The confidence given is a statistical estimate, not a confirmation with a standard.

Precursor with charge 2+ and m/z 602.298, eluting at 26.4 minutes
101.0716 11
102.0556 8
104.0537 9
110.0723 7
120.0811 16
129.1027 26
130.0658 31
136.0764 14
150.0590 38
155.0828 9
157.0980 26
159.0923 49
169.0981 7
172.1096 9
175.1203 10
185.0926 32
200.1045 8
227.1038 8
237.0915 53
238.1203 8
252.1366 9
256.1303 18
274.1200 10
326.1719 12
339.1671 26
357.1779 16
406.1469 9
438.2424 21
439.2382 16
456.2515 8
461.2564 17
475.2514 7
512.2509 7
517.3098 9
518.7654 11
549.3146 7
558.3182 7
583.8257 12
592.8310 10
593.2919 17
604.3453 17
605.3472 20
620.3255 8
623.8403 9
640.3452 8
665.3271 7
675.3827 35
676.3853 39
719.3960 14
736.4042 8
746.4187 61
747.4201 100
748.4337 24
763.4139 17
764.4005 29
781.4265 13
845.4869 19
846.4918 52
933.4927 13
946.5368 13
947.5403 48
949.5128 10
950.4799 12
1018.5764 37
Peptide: QAQKPEVWSM (prob. 99%)
Chemical formula: C53H82N14O16S; Monoisotopic mass: 1202.5754 Da; Intensity explained: 29%; Backbone bonds with an ion: 5 of 9; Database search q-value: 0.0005; Cleavage: one end was not made by the enzyme; Residues the ladder does not order: Q1-A2, Q3-K4, P5-V7
Assignments:
- y1, 150.0590
- y2, 237.0915
- b2, 200.1045
- b4, 456.2515
- b7, 781.4265
- b4-18, 438.2424
- b4-17, 439.2382
- b6-17, 665.3271
- b7-18, 763.4139
- b7-17, 764.4005
- b8-17, 950.4799
- b8-18(2+), 475.2514
- b9-18(2+), 518.7654
- a1, 101.0716
- a2, 172.1096
- p-18(2+), 593.2919
- internal PEV, 326.1719
- internal PEVW, 512.2509
- immonium E, 102.0556
- immonium M, 104.0537
- immonium W, 159.0923

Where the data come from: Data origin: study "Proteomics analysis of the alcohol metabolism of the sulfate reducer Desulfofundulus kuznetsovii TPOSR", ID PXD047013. The sample analysed here came from Desulfofundulus sp. TPOSR. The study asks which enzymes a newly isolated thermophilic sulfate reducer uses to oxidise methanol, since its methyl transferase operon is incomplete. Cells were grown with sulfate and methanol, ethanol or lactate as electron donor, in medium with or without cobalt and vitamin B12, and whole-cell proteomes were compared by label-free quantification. Sample conditions: strain: TPOSR (DSM 110707); genome: GCF_011393055.1; material: cells; treatment: lactate (20 mM) as electron donor; time: mid-exponential phase. The protease here was trypsin. Instrument: Orbitrap Exploris 480, HCD.